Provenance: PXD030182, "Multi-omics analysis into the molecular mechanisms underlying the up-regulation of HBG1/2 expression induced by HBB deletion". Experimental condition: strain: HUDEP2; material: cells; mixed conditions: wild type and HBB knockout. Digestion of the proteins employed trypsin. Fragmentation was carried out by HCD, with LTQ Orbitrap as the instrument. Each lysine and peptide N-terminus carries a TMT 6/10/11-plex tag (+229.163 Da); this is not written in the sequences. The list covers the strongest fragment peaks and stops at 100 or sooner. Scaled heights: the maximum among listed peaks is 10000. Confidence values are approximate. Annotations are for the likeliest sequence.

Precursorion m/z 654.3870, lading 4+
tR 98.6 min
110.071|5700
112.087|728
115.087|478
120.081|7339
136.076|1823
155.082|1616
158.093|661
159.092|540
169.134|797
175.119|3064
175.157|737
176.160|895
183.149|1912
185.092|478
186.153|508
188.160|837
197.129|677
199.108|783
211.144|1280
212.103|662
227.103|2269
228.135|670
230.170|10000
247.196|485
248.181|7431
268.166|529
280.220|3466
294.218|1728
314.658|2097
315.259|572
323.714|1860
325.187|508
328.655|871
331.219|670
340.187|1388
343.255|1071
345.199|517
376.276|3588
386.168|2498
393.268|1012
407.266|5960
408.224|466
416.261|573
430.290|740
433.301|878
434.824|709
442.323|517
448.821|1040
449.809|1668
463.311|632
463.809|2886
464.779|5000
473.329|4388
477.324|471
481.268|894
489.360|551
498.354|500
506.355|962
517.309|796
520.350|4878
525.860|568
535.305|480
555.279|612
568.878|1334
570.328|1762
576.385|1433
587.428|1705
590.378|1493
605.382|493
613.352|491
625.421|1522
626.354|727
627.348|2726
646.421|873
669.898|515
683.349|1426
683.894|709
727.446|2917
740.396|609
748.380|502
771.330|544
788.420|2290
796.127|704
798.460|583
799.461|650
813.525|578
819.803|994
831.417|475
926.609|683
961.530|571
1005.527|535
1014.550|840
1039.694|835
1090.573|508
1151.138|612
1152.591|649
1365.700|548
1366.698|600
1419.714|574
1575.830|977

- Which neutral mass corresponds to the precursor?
  In daltons, 2613.519, from (m/z − 1.00728) × 4.

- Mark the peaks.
  y1 (175.119), y3 (646.421), y3^2 (323.714), y6 (961.530), y6^2 (481.268), y7 (1090.573), y9 (1365.700), y9^2 (683.349), y11 (1575.830), y11^2 (788.420), y15^2 (1014.550), b1 (587.428), b1^2 (294.218), b3 (813.525), b3^2 (407.266), b4 (926.609), b4^2 (463.809), b5 (1039.694), b5^2 (520.350), b6^2 (568.878), b7^2 (625.421), y1-17 (158.093), internal-PEI (340.187), imm R-17 (112.087), imm F (120.081), tag ion (230.170), y9+i (1366.698)

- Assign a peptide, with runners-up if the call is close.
  KPEILPLFQEAEDKNR (firm)